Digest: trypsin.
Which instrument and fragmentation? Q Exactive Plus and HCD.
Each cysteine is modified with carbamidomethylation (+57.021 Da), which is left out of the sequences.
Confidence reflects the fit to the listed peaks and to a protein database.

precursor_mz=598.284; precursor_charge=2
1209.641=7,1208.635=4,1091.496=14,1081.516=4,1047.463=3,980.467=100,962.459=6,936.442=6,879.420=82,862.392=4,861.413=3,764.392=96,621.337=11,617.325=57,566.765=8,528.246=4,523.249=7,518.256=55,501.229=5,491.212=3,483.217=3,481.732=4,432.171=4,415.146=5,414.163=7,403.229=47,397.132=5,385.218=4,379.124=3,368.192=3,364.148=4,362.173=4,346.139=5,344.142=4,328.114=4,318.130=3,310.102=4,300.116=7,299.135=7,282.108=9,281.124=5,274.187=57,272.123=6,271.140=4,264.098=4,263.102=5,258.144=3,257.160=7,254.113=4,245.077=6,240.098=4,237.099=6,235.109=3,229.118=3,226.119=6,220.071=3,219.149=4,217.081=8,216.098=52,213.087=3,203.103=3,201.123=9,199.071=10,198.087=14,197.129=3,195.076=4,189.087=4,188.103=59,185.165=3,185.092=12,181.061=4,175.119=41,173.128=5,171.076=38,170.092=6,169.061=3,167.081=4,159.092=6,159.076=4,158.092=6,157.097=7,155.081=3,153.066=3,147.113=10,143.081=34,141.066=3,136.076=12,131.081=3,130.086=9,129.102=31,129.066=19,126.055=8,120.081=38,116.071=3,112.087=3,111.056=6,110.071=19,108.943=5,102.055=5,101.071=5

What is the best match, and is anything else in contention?
NTTDFVDEVR
ID confidence: 99%

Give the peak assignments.
980.467 -> y8 | 764.392 -> y6 | 879.420 -> y7 | 188.103 -> a2 | 274.187 -> y2 | 617.325 -> y5 | 518.256 -> y4 | 216.098 -> b2 | 403.229 -> y3 | 175.119 -> y1 | 120.081 -> imm. F | 198.087 -> b2-H2O | 185.092 -> internal TT-H2O | 199.071 -> b2-NH3 | 201.123 -> internal EV-CO | 217.081 -> internal TD | 257.160 -> y2-NH3 | 299.135 -> b3-H2O | 414.163 -> b4-H2O | 300.116 -> b3-NH3 | 962.459 -> y8-H2O | 158.092 -> y1-NH3 | 245.077 -> internal DE | 102.055 -> imm. E | 501.229 -> y4-NH3 | 415.146 -> b4-NH3 | 346.139 -> internal TDF-H2O | 263.102 -> internal DF | 189.087 -> internal TD-CO | 364.148 -> internal TDF | 344.142 -> internal VDE | 385.218 -> y3-H2O | 862.392 -> y7-NH3 | 362.173 -> internal DFV | 1081.516 -> y9 | 432.171 -> b4 | 481.732 -> y8-H2O(2+) | 861.413 -> y7-H2O | 203.103 -> internal TT | 318.130 -> internal TTD | 112.087 -> imm. R-NH3 | 235.109 -> internal DF-CO | 229.118 -> internal EV | 491.212 -> internal FVDE